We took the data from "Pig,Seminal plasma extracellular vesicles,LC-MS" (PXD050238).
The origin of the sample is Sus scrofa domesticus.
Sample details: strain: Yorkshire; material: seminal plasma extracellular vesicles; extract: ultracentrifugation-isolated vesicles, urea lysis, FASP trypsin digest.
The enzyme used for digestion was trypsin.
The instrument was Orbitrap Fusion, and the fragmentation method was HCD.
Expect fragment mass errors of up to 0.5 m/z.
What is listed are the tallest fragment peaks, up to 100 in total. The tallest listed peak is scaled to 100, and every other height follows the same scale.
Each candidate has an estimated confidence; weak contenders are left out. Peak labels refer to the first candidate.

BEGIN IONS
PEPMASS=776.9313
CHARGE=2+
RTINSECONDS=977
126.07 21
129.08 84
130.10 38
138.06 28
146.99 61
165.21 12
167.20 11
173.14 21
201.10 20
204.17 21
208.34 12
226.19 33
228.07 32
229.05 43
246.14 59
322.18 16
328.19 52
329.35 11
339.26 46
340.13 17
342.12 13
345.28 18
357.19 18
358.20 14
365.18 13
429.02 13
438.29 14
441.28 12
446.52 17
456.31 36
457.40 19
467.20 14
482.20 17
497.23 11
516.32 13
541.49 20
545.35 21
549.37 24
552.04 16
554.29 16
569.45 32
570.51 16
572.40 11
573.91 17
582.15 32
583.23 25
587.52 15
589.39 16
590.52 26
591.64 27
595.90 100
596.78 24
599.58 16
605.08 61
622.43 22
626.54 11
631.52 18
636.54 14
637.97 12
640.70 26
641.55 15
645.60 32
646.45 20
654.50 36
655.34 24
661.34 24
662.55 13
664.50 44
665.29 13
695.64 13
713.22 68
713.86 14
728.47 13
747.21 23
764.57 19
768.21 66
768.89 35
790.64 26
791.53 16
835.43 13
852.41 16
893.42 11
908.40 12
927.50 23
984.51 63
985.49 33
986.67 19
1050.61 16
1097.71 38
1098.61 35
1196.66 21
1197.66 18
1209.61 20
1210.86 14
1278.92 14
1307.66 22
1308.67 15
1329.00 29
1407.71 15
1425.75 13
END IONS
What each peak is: y1 +K = 146.99 | y2 +V = 246.14 | y3 +V = 345.28 | y4 +T = 446.52 | y6 +SG = 590.52 | y7 +A = 661.34 | y8 +E = 790.64 | y9 +H = 927.50 | y10 +G = 984.51 | y11 +L = 1097.71 | y11^2 = 549.37 | y12 +V = 1196.66 | y13^2 +M = 664.50 | y14^2 +P = 713.22 | b2 +KP = 226.19 | b3 +M = 357.19 | b4 +V = 456.31 | b5 +L = 569.45 | b6 +G = 626.54 | b10 = 1050.61 | b12^2 +GT = 605.08 | b13 +V = 1307.66 | b13^2 = 654.50 | y1-18 = 129.08 | y2-18 = 228.07 | y6-18 = 572.40 | b3-18 = 339.26 | b4-18 = 438.29 | a5 = 541.49 | prec-18^2 = 768.21 | prec-17^2 = 768.89 | b5 iso1 = 570.51 | y8 iso1 = 791.53 | y10 iso1 = 985.49 | y12 iso1 = 1197.66 | b13 iso1 = 1308.67
Shortlist:
* KPMVLGHEASGTVVK (confidence 99%)
Modified residues: none
Formula: C68H117N19O20S
Intensity explained: 48%
Bonds covered: 14 of 14
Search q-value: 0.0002